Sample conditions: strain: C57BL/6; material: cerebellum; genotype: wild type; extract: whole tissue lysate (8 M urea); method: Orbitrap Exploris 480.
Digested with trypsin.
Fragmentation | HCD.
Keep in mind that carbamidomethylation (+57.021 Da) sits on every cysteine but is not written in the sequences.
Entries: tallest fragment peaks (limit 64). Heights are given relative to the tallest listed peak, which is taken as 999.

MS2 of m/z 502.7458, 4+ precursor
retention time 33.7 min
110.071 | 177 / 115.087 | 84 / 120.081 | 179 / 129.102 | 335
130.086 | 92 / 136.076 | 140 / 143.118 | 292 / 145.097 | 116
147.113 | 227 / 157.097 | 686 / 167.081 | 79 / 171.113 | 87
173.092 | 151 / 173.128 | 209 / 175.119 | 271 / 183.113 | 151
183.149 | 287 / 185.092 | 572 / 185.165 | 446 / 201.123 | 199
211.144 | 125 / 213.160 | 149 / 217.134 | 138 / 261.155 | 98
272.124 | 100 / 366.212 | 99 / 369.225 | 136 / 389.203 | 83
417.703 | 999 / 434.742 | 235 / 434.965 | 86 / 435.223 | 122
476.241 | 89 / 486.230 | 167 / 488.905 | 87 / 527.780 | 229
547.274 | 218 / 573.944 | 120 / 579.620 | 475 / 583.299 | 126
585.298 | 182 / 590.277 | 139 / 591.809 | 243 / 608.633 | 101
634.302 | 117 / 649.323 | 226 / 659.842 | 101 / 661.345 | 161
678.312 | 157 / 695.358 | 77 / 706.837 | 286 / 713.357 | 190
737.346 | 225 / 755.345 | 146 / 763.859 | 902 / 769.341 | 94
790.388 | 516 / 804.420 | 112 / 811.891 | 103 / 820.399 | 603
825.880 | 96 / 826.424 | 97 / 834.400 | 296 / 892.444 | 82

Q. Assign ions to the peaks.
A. y1 175.119 | y4 476.241 | y6^2+ 366.212 | y7^2+ 434.742 | y8^2+ 527.780 | y9^2+ 591.809 | y10^2+ 649.323 | y11^2+ 706.837 | y12^2+ 763.859 | y13^2+ 820.399 | y13^3+ 547.274 | y14^3+ 579.620 | y14^4+ 434.965 | y15^3+ 608.633 | b2 185.092 | b3 272.124 | y9-17^2+ 583.299 | y12-17^2+ 755.345 | y13-17^2+ 811.891 | b2-18 167.081 | a2 157.097 | internal-TA-28 145.097 | internal-TA 173.092 | internal-VT-28 173.128 | internal-VT-18 183.113 | internal-PL-28 183.149 | internal-VT 201.123 | internal-PL 211.144 | imm. H 110.071

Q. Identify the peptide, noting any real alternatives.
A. SPSPLNDDQWHRVTAER (99%)